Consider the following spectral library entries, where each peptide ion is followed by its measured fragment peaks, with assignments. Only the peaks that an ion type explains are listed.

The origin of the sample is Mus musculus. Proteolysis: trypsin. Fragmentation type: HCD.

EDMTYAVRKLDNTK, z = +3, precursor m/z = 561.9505
102.055 [34.7] <a1>
104.053 [93.8] <immonium M>
129.102 [100.0] <y1-H2O>
130.087 [58.9] <y1-NH3>
136.076 [77.5] <immonium Y>
147.113 [91.3] <y1>
205.101 [17.6] <int(MT-CO)>
215.085 [14.1] <int(MT-H2O)>
217.083 [23.0] <a2>
227.067 [37.8] <b2-H2O>
233.096 [6.3] <int(MT)>
237.123 [49.8] <int(TY-CO)>
245.077 [31.6] <b2>
248.161 [35.4] <y2>
265.118 [12.7] <int(TY)>
345.177 [10.9] <y3-NH3>
358.107 [19.7] <b3-H2O>
362.204 [41.2] <y3>
459.155 [18.3] <b4-H2O>
477.231 [10.5] <y4>
487.293 [14.4] <y8++>
513.807 [13.0] <y9-H2O++>
522.812 [56.2] <y9++>
595.338 [10.7] <y10-H2O++>
595.833 [12.7] <y10-NH3++>
604.344 [58.6] <y10++>
645.862 [12.4] <y11-H2O++>
646.359 [14.8] <y11-NH3++>
654.868 [42.6] <y11++>
720.386 [21.3] <y12++>
Probability correct: 99%

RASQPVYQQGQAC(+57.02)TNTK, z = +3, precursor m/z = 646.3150
101.072 [20.0] <immonium Q>
129.103 [21.5] <y1-H2O>
130.087 [9.7] <y1-NH3>
133.043 [3.4] <immonium C(cam)>
136.076 [76.3] <immonium Y>
147.113 [11.6] <y1>
169.134 [30.1] <int(PV-CO)>
186.088 [10.8] <int(QG)>
197.129 [7.6] <int(PV)>
216.098 [4.8] <int(SQ)>
222.122 [3.8] <b4++>
230.150 [4.4] <y2-H2O>
232.075 [3.4] <int(AC(+57.02))>
248.161 [12.5] <y2>
257.124 [7.1] <int(QQ)>
270.648 [11.8] <b5++>
292.129 [15.3] <int(YQ)>
314.146 [4.6] <int(QQG)>
315.178 [4.8] <b3>
320.182 [6.9] <b6++>
345.177 [4.0] <y3-NH3>
362.204 [10.4] <y3>
415.242 [12.3] <a4>
426.210 [3.8] <b4-NH3>
443.236 [100.0] <b4>
463.251 [14.8] <y4>
495.229 [3.4] <y9-H2O++>
540.289 [3.4] <b5>
611.363 [43.5] <a6>
623.282 [15.4] <y5>
639.358 [56.2] <b6>
694.319 [17.8] <y6>
774.426 [16.2] <a7>
802.421 [20.8] <b7>
805.351 [3.5] <y7-NH3>
822.380 [4.3] <y7>
879.399 [22.6] <y8>
902.485 [7.4] <a8>
930.478 [9.4] <b8>
990.432 [7.3] <y9-NH3>
1007.459 [3.7] <y9>
Probability correct: 99%

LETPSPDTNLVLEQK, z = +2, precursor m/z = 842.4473
101.071 [6.3] <immonium Q>
102.056 [9.3] <immonium E>
129.102 [34.2] <y1-H2O>
130.086 [6.8] <y1-NH3>
147.113 [23.8] <y1>
157.097 [33.9] <int(PS-CO)>
167.082 [4.8] <int(PS-H2O)>
171.113 [9.1] <int(TP-CO)>
185.092 [30.1] <int(PS)>
199.108 [24.0] <int(TP)>
213.087 [19.6] <int(PD)>
213.158 [5.8] <int(LV)>
215.139 [66.0] <a2>
228.134 [4.2] <int(NL)>
231.098 [8.9] <int(ET)>
243.134 [100.0] <b2>
257.161 [9.3] <y2-H2O>
258.145 [30.1] <y2-NH3>
275.171 [18.9] <y2>
286.139 [8.3] <int(TPS)>
314.135 [7.1] <int(PDT)>
344.182 [7.7] <b3>
386.203 [27.4] <y3-H2O>
404.214 [4.9] <y3>
517.298 [46.9] <y4>
541.262 [22.1] <int(PDTNL)>
569.808 [4.8] <y10-H2O++>
578.814 [42.7] <y10++>
616.365 [21.3] <y5>
622.326 [8.1] <y11++>
640.330 [14.5] <int(PDTNLV)>
729.451 [5.3] <y6>
944.538 [16.4] <y8>
1059.568 [8.1] <y9>
1156.617 [39.8] <y10>
1243.648 [8.1] <y11>
1340.700 [6.5] <y12>
Probability correct: 99%